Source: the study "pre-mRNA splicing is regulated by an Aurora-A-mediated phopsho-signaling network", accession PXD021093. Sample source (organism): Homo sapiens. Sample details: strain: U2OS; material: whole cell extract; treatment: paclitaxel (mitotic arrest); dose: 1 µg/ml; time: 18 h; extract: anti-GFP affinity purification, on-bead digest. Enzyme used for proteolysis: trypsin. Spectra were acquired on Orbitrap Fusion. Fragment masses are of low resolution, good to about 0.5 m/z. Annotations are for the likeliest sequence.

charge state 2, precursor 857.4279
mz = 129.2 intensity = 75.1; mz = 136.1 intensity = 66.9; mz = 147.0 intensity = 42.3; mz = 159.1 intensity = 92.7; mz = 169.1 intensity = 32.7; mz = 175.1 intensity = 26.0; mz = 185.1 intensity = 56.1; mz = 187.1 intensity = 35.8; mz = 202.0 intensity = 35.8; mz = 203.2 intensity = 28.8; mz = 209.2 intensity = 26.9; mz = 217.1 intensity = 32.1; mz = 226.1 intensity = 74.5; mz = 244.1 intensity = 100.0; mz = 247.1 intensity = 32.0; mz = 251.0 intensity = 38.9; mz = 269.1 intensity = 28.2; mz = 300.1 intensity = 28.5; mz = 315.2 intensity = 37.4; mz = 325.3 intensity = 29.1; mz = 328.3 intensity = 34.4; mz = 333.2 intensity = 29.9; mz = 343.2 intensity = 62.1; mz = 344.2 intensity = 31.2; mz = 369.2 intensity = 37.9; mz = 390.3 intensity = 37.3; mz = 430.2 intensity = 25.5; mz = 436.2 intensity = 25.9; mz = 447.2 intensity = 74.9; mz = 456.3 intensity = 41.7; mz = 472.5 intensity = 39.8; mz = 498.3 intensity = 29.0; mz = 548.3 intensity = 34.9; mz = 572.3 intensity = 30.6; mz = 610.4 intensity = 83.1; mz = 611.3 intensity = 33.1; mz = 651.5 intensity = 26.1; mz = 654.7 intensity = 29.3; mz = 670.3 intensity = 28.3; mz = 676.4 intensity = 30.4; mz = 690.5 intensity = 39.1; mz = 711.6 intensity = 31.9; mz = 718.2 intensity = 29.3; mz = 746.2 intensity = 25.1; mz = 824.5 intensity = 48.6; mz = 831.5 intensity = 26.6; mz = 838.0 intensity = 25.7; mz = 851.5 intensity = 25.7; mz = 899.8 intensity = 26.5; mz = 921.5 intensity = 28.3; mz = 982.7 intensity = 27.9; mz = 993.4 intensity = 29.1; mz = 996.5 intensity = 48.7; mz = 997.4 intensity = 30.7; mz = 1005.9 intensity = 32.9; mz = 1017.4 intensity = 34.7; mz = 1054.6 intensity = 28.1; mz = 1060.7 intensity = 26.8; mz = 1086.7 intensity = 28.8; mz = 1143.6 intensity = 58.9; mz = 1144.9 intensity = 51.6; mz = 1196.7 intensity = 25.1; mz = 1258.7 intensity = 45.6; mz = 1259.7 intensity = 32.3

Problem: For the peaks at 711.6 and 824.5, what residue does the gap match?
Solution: The step is 112.9; leucine or isoleucine (L/I) has residue mass 113.1 and matches it.

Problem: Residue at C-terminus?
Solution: Lysine, i.e. K.

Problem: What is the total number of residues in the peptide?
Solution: 15 residues.

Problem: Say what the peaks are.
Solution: 147.0 = y1+, 333.2 = y2+, 390.3 = y3+, 447.2 = y4+, 610.4 = y5+, 711.6 = y6+, 824.5 = y7+, 996.5 = y9+, 1143.6 = y10+, 572.3 = y10++, 1258.7 = y11+, 244.1 = b2+, 343.2 = b3+, 456.3 = b4+, 718.2 = b6+, 129.2 = y1-H2O+, 430.2 = y4-NH3+, 921.5 = y8-H2O+, 226.1 = b2-H2O+, 325.3 = b3-H2O+, 1086.7 = b10-H2O+, 315.2 = a3+ or y2-H2O+, 136.1 = immonium Y, 159.1 = immonium W, 611.3 = y5+ M+1, 997.4 = y9+ M+1, 1259.7 = y11+ M+1

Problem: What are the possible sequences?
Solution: KDVLDFGDLTYGGWK
Confidence in the match: very high

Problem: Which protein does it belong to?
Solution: Centrosomal protein of 192 kDa (CEP192, Q8TEP8), residues 1502 to 1516.